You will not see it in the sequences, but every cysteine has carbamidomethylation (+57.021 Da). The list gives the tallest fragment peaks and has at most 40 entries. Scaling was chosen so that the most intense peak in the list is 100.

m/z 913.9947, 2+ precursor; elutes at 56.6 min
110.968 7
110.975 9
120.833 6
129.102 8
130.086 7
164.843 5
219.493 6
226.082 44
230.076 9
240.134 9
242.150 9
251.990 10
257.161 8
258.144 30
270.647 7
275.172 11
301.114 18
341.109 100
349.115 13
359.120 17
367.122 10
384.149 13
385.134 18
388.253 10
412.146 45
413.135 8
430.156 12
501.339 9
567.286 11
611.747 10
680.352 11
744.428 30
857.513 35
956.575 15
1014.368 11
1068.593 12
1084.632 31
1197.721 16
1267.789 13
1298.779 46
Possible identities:
1. ENDAVTIQVLN[Deamidated]QLIQK: 50%
2. ENDAVTIQVLNQ[Deamidated]LIQK: 45%
These differ only in where the modification sits.
Source protein: Vacuolar protein sorting-associated protein 35 (VPS35, Q96QK1)
Residues: 734-749
Species: Homo sapiens
Identified fragments (best match):
  129.10 y1-H2O
  130.09 y1-NH3
  226.08 b2-H2O
  230.08 int ND
  242.15 int IQ
  257.16 y2-H2O
  258.14 y2-NH3
  275.17 y2
  301.11 int NDA
  341.11 b3-H2O
  359.12 b3
  388.25 y3
  412.15 b4-H2O
  413.14 b4-NH3
  430.16 b4
  501.34 y4
  744.43 y6
  857.51 y7
  956.58 y8
  1084.63 y9
  1197.72 y10
  1298.78 y11

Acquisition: Taxon: Homo sapiens. enzyme=trypsin. Acquired with HCD fragmentation.